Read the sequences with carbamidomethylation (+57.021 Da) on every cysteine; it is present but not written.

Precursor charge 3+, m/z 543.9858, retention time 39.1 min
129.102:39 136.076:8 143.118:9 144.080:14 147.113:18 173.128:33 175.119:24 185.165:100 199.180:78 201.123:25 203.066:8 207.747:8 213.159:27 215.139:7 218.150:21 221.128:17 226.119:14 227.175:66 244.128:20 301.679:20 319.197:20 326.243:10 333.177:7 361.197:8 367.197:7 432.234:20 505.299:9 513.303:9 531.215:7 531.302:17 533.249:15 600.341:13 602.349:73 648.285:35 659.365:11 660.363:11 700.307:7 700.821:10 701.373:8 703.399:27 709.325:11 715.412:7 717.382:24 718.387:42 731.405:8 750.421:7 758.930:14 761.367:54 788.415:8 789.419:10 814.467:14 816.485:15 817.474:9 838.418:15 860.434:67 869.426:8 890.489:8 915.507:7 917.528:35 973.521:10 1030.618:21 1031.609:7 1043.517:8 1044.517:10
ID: LSGVDKLTLTPSVTAK
Reliability: confident, 99%
Modifications: none
Monoisotopic mass: 1628.9349 Da
Mass error: +0.4 ppm
Backbone bonds with an ion: 11 of 15
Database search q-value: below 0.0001
Neutral mass: 1628.936 Da
Residues whose order the peaks leave open: G3-K6, S12-V13
Peak labels:
- 147.113: y(1)
- 218.150: y(2)
- 319.197: y(3)
- 505.299: y(5)
- 602.349: y(6)
- 301.679: y(6)^2+
- 703.399: y(7)
- 816.485: y(8)
- 917.528: y(9)
- 1030.618: y(10)
- 715.412: y(14)^2+
- 758.930: y(15)^2+
- 201.123: b(2)
- 600.341: b(6)
- 814.467: b(8)
- 129.102: y(1)-H2O
- 750.421: y(15)-NH3^2+
- 173.128: a(2)
- 226.119: internal-SGV-H2O
- 244.128: internal-SGV
Likely co-fragmented peptide: LLVLDAEDAK (2+), giving b(2) 227.175, b(3) 326.243, y(3) 333.177, y(6) 648.285, y(7) 761.367, y(8) 860.434, y(9) 973.521

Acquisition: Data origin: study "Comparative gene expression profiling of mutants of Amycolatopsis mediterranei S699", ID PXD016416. Source organism: Amycolatopsis mediterranei S699. Experimental condition: material: cells. Protein digestion was performed with trypsin. MS used: Q Exactive.